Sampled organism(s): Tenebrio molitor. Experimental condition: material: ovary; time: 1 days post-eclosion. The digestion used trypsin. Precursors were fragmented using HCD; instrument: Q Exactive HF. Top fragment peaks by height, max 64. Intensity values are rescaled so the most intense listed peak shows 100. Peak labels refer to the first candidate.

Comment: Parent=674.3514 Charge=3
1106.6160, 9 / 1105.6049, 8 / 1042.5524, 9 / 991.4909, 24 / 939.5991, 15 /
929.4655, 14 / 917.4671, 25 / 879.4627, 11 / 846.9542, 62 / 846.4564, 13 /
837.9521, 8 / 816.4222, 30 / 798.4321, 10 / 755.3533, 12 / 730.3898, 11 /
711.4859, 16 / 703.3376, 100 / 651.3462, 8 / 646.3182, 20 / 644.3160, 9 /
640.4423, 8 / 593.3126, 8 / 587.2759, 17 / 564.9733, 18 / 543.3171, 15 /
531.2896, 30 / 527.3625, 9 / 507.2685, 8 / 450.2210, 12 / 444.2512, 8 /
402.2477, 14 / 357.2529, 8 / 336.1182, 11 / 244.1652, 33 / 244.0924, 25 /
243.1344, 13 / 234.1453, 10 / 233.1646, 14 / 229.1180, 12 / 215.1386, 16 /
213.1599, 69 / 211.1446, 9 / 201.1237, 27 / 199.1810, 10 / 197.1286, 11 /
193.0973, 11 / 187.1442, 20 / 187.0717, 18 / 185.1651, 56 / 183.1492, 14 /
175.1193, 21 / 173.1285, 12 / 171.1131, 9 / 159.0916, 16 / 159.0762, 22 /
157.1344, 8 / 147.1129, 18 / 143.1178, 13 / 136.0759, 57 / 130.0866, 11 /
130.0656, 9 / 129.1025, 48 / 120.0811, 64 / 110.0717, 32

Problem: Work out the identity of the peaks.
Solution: 175.1193 is y1 +R, 402.2477 is y4 +AVG, 531.2896 is y5 +E, 646.3182 is y6 +D, 703.3376 is y7 +G, 816.4222 is y8 +I, 917.4671 is y9 +T, 201.1237 is b2 +VT, 444.2512 is b4 +DK, 543.3171 is b5 +V, 991.4909 is b8 +WFD, 507.2685 is y10-NH3^2, 651.3462 is b11-NH3^2, 173.1285 is a2, 120.0811 is immonium F, 159.0916 is immonium W

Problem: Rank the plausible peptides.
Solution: VTDKVWFDITIGDEAVGR
Estimated confidence: high, 99%

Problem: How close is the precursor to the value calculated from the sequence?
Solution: The m/z calculates to 674.3495, so the error is +2.9 ppm.

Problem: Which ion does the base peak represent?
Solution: The annotation at m/z 703.3376 is y7, which stands for the last 7 residues (GDEAVGR), charge 1+.

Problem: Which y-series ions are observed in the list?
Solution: y1, y4, y5, y6, y7, y8 and y9.